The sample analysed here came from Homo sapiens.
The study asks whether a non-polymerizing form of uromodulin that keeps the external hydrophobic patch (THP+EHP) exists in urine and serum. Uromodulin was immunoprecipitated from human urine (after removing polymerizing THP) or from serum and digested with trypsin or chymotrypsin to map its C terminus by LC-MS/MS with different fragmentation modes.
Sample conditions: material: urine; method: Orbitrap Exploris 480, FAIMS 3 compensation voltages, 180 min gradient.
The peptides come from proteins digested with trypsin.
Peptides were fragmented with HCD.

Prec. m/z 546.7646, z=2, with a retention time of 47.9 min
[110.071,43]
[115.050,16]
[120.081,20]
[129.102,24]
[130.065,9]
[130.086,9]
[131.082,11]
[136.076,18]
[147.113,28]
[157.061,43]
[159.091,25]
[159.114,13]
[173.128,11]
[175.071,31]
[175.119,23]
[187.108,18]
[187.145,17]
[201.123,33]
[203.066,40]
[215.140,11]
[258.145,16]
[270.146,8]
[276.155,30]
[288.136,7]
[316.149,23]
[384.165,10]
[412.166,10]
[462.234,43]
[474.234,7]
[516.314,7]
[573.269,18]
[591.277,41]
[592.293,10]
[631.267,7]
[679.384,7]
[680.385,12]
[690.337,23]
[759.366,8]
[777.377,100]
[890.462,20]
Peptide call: SDISVEWEK - 0.99
PTMs: none; Formula: C48H73N11O18; Precursor error: +1.0 ppm; Bonds covered: 6 of 8; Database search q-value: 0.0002; Precursor neutral mass: 1091.515 Da; Peptide ends: one end was not made by the enzyme; Order taken from the database: S1-D2, S4-V5
Annotated peaks: y1-H2O (129.102); y1-NH3 (130.086); y1 (147.113); imm W (159.091); int. SV-CO (159.114); int. IS-CO (173.128); a2 (175.071); int. SV (187.108); int. IS (201.123); b2 (203.066); y2-H2O (258.145); y2 (276.155); b3 (316.149); y3 (462.234); y4-H2O (573.269); y4 (591.277); y6-H2O (759.366); y6 (777.377); y7 (890.462)